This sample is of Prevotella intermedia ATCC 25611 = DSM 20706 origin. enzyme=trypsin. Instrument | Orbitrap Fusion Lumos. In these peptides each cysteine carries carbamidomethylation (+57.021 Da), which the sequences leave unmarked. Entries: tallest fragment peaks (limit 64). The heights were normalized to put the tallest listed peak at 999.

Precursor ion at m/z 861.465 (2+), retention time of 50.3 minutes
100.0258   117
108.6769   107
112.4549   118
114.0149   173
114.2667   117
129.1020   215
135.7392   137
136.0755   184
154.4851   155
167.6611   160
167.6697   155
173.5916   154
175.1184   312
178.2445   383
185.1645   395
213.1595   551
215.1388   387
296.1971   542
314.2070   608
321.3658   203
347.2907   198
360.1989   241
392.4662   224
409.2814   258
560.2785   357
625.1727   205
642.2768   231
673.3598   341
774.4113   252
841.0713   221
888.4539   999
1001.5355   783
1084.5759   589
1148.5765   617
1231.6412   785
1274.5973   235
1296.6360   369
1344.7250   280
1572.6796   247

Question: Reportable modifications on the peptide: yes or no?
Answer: Yes: oxidation on M6.

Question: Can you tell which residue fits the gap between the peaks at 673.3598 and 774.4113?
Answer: gap=101.0515; residue=threonine (T); residue mass=101.0477

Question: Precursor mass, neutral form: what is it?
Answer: A neutral mass of 1720.915 Da follows from (m/z − 1.00728) × 2.

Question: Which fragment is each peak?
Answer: 175.12 y(1), 185.16 a(2), 213.16 b(2), 215.14 internal-LT, 296.20 b(3)-H2O, 314.21 b(3), 360.20 y(3), 409.28 b(4)-H2O, 560.28 y(5), 673.36 y(6), 774.41 y(7), 888.45 y(8), 1001.54 y(9), 1084.58 y(10)-CH4SO, 1148.58 y(10), 1231.64 y(11)-CH4SO, 1344.73 b(12)-H2O

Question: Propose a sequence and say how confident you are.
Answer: {"VLTLFM[Oxidation]INTLAENAR": "confident, 99%"}

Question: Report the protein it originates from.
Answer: histidine kinase (PIOMA14_I_0352, A0A0S3UH54), residues 614 to 628 (not unique: other genes encoding it, 13).